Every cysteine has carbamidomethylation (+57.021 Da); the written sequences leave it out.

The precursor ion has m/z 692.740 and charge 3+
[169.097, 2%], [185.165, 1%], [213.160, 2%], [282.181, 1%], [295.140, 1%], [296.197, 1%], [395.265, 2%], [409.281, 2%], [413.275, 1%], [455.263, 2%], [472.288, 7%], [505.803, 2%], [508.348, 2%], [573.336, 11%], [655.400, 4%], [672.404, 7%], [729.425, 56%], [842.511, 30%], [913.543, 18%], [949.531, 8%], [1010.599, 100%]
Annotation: 472.288 (y4); 573.336 (y5); 672.404 (y6); 729.425 (y7); 842.511 (y8); 913.543 (y9); 1010.599 (y10); 505.803 (y10^2+); 213.160 (b2); 413.275 (b4); 655.400 (b6); 455.263 (y4-17); 395.265 (b4-18); 508.348 (b5-18); 949.531 (b10-18); 185.165 (a2); 169.097 (internal PA); 282.181 (internal PAL)
Plausible peptides:
1. VLVTIEPAGSVPALGVTPTVR (confidence 99%)
Mods: none
Elemental formula: C94H162N24O28
Theoretical neutral mass: 2075.1990 Da
Share of listed intensity explained: 98%
Neutral mass: 2075.198 Da

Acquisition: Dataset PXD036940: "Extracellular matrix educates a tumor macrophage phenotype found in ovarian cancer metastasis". The sample was prepared from Homo sapiens. Decellularized tissue sections; ECM enriched, solubilized in 8 M urea, reduced, alkylated, Lys-C and trypsin digested; label-free nanoUPLC-MS/MS (Orbitrap), Mascot search. Sample details: clinical group: ovarian cancer metastasis; extract: ECM enrichment, urea solubilization, trypsin digest. The proteins had been digested by trypsin. Acquisition instrument: Q Exactive.